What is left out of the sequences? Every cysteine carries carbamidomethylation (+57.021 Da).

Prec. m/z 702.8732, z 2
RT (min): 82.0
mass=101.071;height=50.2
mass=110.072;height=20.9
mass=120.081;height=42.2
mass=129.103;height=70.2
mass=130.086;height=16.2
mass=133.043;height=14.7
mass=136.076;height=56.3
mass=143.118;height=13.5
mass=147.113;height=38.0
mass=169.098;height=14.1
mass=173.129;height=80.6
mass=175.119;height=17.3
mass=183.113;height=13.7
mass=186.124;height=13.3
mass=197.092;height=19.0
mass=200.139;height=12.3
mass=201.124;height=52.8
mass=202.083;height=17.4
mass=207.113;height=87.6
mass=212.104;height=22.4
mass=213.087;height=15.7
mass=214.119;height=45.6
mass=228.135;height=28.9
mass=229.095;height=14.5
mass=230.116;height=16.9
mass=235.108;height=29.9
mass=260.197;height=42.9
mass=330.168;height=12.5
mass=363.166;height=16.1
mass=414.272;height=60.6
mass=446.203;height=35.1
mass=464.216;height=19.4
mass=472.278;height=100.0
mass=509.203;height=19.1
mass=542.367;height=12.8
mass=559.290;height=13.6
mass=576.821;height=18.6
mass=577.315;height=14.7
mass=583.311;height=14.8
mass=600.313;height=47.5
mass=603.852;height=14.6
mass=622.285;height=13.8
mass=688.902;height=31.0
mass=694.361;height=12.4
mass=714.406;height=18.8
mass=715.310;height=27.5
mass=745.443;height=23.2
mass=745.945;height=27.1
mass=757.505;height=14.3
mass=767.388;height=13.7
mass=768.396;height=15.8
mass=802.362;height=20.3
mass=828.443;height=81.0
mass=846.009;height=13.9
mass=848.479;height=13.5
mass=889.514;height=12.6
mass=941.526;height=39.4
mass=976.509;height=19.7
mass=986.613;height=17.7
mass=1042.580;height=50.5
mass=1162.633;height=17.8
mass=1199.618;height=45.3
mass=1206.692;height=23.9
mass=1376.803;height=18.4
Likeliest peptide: SFQTINIEPDIK (confident, 99%)
Elemental formula: C63H101N15O21; Theoretical neutral mass: 1403.7296 Da; Mass error: +1.6 ppm; Neutral mass: 1403.732 Da
Fragment ions: y1 147.113, y2 260.197, y4 472.278, y6 714.406, y7 828.443, y8 941.526, y9 1042.580, b2 235.108, b3 363.166, b4 464.216, y1-18 129.103, y1-17 130.086, y5-18 583.311, y10-18^2+ 576.821, y10-17^2+ 577.315, b4-18 446.203, b5-18 559.290, a2 207.113, precursor-17^2+ 694.361, immonium Q 101.071, immonium F 120.081

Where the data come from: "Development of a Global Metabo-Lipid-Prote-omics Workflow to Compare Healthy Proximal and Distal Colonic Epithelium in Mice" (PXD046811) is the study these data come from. Species sampled: Mus musculus. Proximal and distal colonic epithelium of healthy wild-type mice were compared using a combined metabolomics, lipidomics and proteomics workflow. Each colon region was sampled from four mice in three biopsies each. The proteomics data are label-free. Recorded for this sample: genotype: wild type; health: healthy. The enzyme used for digestion was trypsin. Instrument used: Q Exactive HF-X. Fragmentation used: HCD.